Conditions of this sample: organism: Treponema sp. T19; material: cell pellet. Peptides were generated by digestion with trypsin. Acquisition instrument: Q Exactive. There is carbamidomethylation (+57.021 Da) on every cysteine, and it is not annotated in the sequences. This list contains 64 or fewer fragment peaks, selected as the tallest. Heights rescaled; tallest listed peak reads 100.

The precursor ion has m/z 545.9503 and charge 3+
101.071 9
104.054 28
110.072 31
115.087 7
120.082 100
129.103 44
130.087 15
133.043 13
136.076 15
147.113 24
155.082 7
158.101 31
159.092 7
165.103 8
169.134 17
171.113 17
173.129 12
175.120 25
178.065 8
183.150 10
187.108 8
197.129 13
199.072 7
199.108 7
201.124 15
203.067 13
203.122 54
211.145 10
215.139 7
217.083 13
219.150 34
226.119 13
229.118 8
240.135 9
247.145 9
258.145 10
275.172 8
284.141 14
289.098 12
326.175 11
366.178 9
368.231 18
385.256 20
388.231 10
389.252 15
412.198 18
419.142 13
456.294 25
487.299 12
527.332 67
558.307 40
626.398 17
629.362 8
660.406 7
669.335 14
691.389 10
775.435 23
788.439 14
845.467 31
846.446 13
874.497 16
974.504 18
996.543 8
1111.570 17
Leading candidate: MVSDTDLVDTAVNKK, very likely
PTMs: none
Theoretical neutral mass: 1634.8185 Da
Precursor mass error: +6.4 ppm
Explained intensity: 20%
Cleavages seen: 5 of 14
Source protein: Flagellar hook-basal body complex protein FliE (HMPREF9195_02247, A0AA87TE01)
Observed mass: 1634.829 Da
Order taken from the database: M1-L7, T10-V12, N13-K14
Peak labels: 104.054 (immonium M); 129.103 (y1-H2O+); 130.087 (y1-NH3+); 147.113 (y1+); 203.122 (a2+); 389.252 (y3+); 660.406 (y6+); 775.435 (y7+); 874.497 (y8+)